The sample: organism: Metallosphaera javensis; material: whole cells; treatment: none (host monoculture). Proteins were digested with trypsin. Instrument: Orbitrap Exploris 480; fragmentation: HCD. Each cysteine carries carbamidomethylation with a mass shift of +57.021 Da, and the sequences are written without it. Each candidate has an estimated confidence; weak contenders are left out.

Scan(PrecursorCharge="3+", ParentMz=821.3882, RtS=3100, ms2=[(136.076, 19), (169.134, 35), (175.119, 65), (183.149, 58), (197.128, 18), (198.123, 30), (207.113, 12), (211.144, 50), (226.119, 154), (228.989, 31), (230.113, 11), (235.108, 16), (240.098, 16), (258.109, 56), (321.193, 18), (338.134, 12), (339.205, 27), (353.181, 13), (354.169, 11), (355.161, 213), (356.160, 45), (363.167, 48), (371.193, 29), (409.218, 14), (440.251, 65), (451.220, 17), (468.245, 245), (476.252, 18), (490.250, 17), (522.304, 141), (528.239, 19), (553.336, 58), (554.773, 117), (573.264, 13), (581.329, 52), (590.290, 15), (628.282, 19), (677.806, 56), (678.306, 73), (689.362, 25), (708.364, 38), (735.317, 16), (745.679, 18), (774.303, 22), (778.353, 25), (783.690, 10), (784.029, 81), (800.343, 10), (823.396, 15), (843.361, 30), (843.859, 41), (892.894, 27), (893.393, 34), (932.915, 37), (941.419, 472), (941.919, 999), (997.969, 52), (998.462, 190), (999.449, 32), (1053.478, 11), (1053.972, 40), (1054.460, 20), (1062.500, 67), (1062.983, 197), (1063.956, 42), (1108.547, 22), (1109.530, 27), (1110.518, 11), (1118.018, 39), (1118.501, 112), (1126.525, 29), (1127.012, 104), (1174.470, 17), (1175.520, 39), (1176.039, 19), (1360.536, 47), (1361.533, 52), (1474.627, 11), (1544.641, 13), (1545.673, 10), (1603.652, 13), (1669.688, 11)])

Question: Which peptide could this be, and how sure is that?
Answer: LPQEIPVSEDMDERDADIAYR
Match probability: 0.99
Other candidates: -

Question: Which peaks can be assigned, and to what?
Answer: [(941.919, "y16 2+ M+1"), (941.419, "y16 2+"), (468.245, "b4"), (355.161, "internal PQE"), (1062.983, "b19 2+"), (522.304, "y4"), (554.773, "y9 2+"), (678.306, "y11 2+ M+1"), (1062.500, "y18 2+"), (175.119, "y1"), (440.251, "a4"), (553.336, "a5"), (183.149, "a2"), (677.806, "y11 2+"), (581.329, "b5"), (997.969, "y17 2+"), (211.144, "b2"), (843.859, "y14 2+ M+1"), (1053.972, "b19-H2O 2+"), (1118.018, "y19-NH3 2+"), (708.364, "y6"), (932.915, "y16-NH3 2+"), (893.393, "y15 2+ M+1"), (843.361, "y14 2+"), (371.193, "internal QEI"), (1126.525, "y19 2+"), (339.205, "b3"), (892.894, "y15 2+"), (1108.547, "b10"), (1054.460, "b19-NH3 2+"), (136.076, "immonium Y"), (321.193, "b3-H2O"), (451.220, "b4-NH3"), (490.250, "y8 2+"), (735.317, "y12 2+"), (823.396, "y7"), (409.218, "y3"), (353.181, "internal QEI-H2O"), (1053.478, "y18-H2O 2+"), (783.690, "y20 3+")]